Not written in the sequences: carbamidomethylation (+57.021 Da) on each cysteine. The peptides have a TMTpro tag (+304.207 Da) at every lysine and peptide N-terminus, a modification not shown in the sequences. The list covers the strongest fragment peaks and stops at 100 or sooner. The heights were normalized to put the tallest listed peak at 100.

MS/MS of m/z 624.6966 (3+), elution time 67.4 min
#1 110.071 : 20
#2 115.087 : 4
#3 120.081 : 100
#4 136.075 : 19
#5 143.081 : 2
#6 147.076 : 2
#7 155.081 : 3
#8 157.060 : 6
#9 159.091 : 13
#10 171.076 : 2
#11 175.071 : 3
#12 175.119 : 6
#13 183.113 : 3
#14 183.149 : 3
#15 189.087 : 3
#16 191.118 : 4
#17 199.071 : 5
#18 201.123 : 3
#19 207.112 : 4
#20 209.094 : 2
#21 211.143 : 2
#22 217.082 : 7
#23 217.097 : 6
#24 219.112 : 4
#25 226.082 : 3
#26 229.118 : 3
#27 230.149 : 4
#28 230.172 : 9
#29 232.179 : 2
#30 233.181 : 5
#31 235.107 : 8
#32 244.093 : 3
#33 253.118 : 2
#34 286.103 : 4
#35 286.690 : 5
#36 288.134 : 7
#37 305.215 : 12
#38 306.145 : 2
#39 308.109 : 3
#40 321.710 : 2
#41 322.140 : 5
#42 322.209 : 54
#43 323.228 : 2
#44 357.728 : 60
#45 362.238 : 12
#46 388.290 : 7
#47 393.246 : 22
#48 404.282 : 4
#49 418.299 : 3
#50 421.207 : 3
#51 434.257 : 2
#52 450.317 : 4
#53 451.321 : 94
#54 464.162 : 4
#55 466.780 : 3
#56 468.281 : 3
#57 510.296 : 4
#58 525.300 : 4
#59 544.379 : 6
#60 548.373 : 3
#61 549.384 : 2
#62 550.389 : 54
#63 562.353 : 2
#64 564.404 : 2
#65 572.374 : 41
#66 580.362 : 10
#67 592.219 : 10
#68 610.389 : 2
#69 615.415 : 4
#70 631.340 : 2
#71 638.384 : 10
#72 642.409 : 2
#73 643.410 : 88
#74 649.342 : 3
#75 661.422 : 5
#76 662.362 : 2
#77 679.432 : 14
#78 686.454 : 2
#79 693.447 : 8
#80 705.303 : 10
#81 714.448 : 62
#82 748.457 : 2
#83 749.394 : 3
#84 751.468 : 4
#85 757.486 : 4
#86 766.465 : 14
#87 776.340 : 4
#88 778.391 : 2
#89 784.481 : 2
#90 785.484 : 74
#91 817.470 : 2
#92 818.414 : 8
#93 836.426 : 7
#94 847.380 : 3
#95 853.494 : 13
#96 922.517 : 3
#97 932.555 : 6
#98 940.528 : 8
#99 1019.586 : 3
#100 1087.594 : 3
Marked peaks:
451.321  y1 +K
550.389  y2 +V
679.432  y3 +E
766.465  y4 +S
853.494  y5 +S
940.528  y6 +S
1087.594  y7 +F
362.238  b1 +G
572.374  b3 +PL
643.410  b4 +A
714.448  b5 +A
785.484  b6 +A
932.555  b7 +F
1019.586  b8 +S
661.422  y3-H2O
748.457  y4-H2O
922.517  y6-H2O
544.379  a3
615.415  a4
686.454  a5
757.486  a6
115.087  internal-AA-CO
143.081  internal-AA
147.076  internal-SS-CO
157.060  internal-SS-H2O
175.071  internal-SS
183.149  internal-PL-CO
189.087  internal-SE-CO
191.118  internal-AF-CO
199.071  internal-SE-H2O
201.123  internal-EV-CO
207.112  internal-FS-CO
211.143  internal-PL
217.082  internal-SE
217.097  internal-FS-H2O
219.112  internal-AF
229.118  internal-EV
235.107  internal-FS
288.134  internal-AFS-H2O
306.145  internal-AFS
322.140  internal-FSS
120.081  Imm-F
305.215  intact tag
Best candidate: GPLAAAFSSSEVK (almost certain, 99%)
PTMs: only the fixed ones
Chemical formula: C72[13C]14H140N16[15N]4O25
Matched intensity: 64%
Cleavages seen: 11 of 12
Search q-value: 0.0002
Source protein: Centromere/kinetochore protein zw10 homolog (ZW10, O43264)
Protein positions: 746-758
Organism: Homo sapiens
Measured neutral mass: 1871.068 Da
Residues the ladder does not order: P2-L3

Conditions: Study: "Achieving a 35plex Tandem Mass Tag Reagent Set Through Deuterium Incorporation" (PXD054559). Material from Homo sapiens was analysed. Experimental condition: material: cells. Proteins were digested with trypsin. For these spectra the fragmentation method was HCD.